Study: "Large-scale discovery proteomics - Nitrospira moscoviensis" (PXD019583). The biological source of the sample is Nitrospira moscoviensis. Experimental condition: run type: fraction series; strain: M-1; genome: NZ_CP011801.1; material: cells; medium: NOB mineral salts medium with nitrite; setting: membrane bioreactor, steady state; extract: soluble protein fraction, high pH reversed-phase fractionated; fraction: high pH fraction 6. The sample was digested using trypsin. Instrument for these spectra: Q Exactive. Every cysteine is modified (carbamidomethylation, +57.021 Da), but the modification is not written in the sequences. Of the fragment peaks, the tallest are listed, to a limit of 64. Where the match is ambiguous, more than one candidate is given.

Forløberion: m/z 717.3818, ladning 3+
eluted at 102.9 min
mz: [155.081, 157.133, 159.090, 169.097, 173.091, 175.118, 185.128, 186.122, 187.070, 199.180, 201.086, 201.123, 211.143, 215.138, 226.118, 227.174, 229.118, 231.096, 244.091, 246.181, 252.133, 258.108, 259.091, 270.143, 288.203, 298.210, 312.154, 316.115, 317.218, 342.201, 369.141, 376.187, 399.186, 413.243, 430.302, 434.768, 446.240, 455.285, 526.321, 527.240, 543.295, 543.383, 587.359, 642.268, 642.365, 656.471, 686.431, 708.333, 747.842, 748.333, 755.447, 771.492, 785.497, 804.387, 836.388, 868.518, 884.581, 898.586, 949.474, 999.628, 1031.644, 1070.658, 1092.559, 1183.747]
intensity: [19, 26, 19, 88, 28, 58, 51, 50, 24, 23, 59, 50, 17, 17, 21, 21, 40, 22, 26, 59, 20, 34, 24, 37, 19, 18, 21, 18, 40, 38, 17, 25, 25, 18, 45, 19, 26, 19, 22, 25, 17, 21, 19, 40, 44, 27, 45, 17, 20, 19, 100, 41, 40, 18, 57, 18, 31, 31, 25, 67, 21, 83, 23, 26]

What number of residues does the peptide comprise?
It contains 19 residues.

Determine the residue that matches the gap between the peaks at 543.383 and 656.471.
The step is 113.088; leucine or isoleucine (L/I) has residue mass 113.084 and matches it.

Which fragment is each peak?
246.18 y2
317.22 y3
430.30 y4
543.38 y5
656.47 y6
771.49 y7
884.58 y8
1031.64 y9
169.10 b2
270.14 b3
399.19 b4
527.24 b5
642.27 b6
747.84 b13 2+
804.39 b14 2+
252.13 b3-H2O
298.21 int ILA
342.20 int LDL
376.19 int FLD
455.29 int LDLI

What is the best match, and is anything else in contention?
PATEQDYGKEFLDLILAVK
Probability: 0.99

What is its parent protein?
Gamma-glutamyl phosphate reductase (proA, A0A0K2GFW8), residues 323 to 341.

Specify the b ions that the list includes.
b2, b3, b4, b5, b6, b13 and b14.